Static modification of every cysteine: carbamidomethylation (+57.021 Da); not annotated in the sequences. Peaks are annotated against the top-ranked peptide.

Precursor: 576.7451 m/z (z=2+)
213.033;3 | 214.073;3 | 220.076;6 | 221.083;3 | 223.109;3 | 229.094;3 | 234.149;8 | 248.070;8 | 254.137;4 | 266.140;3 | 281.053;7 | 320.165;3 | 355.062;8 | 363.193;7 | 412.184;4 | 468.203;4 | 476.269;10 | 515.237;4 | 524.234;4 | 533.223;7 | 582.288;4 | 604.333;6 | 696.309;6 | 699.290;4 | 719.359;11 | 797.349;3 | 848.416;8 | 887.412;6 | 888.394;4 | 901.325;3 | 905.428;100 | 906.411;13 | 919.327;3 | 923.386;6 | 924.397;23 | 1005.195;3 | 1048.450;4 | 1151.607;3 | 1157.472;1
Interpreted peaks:
ion	m/z
y8	905.428
y6	719.359
y4	476.269
b2	248.070
y2	234.149
y7	848.416
y3	363.193
y9++	533.223
a2	220.076
y5	604.333
y8-H2O	887.412
y9-H2O++	524.234
y8-NH3	888.394
b8-H2O	901.325
Possible sequences:
- SCGEDQLESK - confident
Mods: only the fixed ones; Molecular formula: C44H73N13O21S; Calculated mass: 1151.4765 Da; Matched intensity: 60%; Cleavages seen: 8 of 9; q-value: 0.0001; Precursor neutral mass: 1151.476 Da; Order taken from the database: S9-K10

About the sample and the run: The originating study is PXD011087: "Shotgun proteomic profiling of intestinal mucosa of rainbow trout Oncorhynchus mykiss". Origin (species): Oncorhynchus mykiss. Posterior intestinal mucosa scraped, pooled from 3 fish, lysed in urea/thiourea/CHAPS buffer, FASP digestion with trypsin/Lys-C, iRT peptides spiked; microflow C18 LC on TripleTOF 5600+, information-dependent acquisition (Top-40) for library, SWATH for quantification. Sample conditions: material: posterior intestinal mucosa; treatment: mock exposure (sterile tryptic soya broth); time: 3 days post exposure; extract: FASP tryptic digest. Protease: trypsin. Source instrument: TripleTOF 5600.